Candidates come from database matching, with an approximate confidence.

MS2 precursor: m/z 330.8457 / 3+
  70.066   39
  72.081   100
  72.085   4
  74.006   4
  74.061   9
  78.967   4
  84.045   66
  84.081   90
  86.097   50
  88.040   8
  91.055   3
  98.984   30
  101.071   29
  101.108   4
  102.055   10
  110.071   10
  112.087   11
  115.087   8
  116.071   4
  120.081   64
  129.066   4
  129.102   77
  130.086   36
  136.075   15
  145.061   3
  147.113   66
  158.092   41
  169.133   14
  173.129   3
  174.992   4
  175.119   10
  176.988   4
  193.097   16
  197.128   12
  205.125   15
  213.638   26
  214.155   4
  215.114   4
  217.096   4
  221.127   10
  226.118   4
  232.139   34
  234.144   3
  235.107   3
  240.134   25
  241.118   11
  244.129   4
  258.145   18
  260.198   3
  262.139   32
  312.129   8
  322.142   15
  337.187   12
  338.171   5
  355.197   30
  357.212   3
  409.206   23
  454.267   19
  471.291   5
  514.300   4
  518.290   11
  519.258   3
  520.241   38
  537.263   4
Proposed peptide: KEPVQFDK
P(correct): 0.99
Modified residues: none; Chemical formula: C45H71N11O14; Explained intensity: 69%; Backbone bonds with an ion: 6 of 7; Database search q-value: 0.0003; Neutral mass: 989.515 Da; Order not fixed by the main ion series: K1-E2
Interpreted peaks:
  70.066   39 immonium P
  72.081   100 immonium V
  72.085   4 ?
  74.006   4 ?
  74.061   9 y1++
  78.967   4 ?
  84.045   66 immonium E-H2O
  84.081   90 immonium K-NH3
  86.097   50 ?
  88.040   8 immonium D
  91.055   3 ?
  98.984   30 ?
  101.071   29 immonium Q
  101.108   4 a1
  102.055   10 immonium E
  110.071   10 ?
  112.087   11 ?
  115.087   8 ?
  116.071   4 ?
  120.081   64 immonium F
  129.066   4 ?
  129.102   77 y1-H2O
  130.086   36 y1-NH3
  136.075   15 ?
  145.061   3 ?
  147.113   66 y1
  158.092   41 ?
  169.133   14 internal-PV-CO
  173.129   3 ?
  174.992   4 ?
  175.119   10 ?
  176.988   4 ?
  193.097   16 ?
  197.128   12 internal-PV
  205.125   15 ?
  213.638   26 ?
  214.155   4 ?
  215.114   4 ?
  217.096   4 ?
  221.127   10 ?
  226.118   4 ?
  232.139   34 ?
  234.144   3 ?
  235.107   3 ?
  240.134   25 b2-H2O
  241.118   11 b2-NH3
  244.129   4 y2-H2O
  258.145   18 b2
  260.198   3 ?
  262.139   32 y2
  312.129   8 ?
  322.142   15 ?
  337.187   12 b3-H2O
  338.171   5 b3-NH3
  355.197   30 b3
  357.212   3 ?
  409.206   23 y3
  454.267   19 b4
  471.291   5 ?
  514.300   4 ?
  518.290   11 ?
  519.258   3 y4-H2O
  520.241   38 y4-NH3
  537.263   4 y4

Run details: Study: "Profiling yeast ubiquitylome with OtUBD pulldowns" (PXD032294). Material from Saccharomyces cerevisiae was analysed. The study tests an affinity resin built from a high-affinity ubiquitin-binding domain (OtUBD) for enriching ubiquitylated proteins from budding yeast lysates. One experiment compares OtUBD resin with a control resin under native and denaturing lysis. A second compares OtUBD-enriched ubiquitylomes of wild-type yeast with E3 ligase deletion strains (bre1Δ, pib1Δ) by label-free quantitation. The proteins had been digested by trypsin. Which instrument? Q Exactive.